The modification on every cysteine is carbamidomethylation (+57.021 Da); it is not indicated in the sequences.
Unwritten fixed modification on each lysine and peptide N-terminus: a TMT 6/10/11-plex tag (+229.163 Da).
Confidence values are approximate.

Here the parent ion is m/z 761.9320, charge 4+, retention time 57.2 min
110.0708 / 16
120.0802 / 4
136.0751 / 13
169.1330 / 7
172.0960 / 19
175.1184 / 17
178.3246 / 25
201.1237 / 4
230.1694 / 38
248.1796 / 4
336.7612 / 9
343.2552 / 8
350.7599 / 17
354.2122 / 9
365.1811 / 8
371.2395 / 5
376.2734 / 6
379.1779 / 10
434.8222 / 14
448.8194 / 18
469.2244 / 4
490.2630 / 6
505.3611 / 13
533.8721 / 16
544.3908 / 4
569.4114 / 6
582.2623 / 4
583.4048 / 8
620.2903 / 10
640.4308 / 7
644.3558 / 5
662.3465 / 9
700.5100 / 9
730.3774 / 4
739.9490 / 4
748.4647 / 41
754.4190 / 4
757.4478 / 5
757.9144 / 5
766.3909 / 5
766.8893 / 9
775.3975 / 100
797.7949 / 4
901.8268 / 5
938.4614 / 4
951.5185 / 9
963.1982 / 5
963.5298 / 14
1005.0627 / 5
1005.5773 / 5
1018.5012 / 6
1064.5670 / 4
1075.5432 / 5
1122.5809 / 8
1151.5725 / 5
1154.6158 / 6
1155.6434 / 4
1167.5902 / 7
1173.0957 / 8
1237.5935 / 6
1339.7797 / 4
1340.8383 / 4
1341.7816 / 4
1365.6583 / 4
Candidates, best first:
* LKPVIGVNTDPERSEGHLCLPVR [very high]
Mods: only the fixed ones
Molecular formula: C128[13C]8H228N36[15N]2O38S
Calculated mass: 3043.7007 Da
Precursor mass error: -0.6 ppm
Matched intensity: 59%
Bonds covered: 14 of 22
Neutral mass: 3043.699 Da
Stretches of unproven order: P3-V4, T9-D10, P11-E12, S14-E15, G16-L18, C19-L20, P21-V22
Peak assignments: {"y13++": 775.3975, "b10++": 748.4647, "tag ion": 230.1694, "b4++": 448.8194, "y1": 175.1184, "b2++": 350.7599, "H immonium": 110.0708, "b6++": 533.8721, "b5++": 505.3611, "y8": 951.5185, "y11++": 662.3465, "y3-NH3": 354.2122, "y13-NH3++": 766.8893, "b2": 700.5100, "b1": 343.2552, "y21++": 1173.0957, "b7++": 583.4048, "y10": 1167.5902, "b8++": 640.4308, "y18++": 1018.5012, "y3": 371.2395, "y5": 644.3558, "y13-H2O++": 766.3909, "b10-NH3++": 739.9490}

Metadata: Material from Homo sapiens was analysed. Experimental condition: material: cultured cells. Proteins were cut into peptides with trypsin. The instrument in this experiment was Orbitrap Fusion Lumos; ions were fragmented by HCD.